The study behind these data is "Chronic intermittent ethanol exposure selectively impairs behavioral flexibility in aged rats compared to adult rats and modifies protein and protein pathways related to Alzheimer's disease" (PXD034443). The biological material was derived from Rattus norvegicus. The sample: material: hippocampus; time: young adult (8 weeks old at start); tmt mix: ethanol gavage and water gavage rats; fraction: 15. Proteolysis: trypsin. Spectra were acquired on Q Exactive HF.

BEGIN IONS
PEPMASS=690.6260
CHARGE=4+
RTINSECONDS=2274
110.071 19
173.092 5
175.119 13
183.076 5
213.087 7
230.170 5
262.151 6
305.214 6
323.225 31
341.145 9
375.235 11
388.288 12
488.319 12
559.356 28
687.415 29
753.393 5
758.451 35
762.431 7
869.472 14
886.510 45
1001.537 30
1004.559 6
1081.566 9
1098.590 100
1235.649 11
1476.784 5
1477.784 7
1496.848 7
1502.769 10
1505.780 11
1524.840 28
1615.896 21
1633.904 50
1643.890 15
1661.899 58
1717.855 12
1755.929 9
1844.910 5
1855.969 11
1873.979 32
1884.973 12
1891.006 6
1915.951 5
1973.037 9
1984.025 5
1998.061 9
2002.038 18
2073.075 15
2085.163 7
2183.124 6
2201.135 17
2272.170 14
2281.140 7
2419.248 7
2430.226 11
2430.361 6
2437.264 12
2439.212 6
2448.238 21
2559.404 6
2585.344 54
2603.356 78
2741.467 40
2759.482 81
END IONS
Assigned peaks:
175.12: y1
262.15: y2
375.24: y3
488.32: y4
559.36: y5
687.42: y6
758.45: y7
886.51: y8
1001.54: y9
1098.59: y10
1235.65: y11
1524.84: b8
1661.90: b9
1873.98: b11
2002.04: b12
2073.08: b13
2201.14: b14
2272.17: b15
1081.57: y10-NH3
1643.89: b9-H2O
1855.97: b11-H2O
1984.03: b12-H2O
2183.12: b14-H2O
1496.85: a8
1633.90: a9
2759.48: p
213.09: int PD
341.15: int PDQ
110.07: immonium H
305.21: cleaved tag
What it could be:
1) (+304.21)-EAEK(+304.21)LESEHPDQAQAILSR 99%
Calculated mass: 2758.4747 Da
Mass error: +0.1 ppm
Protein match: Spectrin beta chain (Sptbn1, A6JQC5)
Location: 1018-1036
Order taken from the database: E1-E8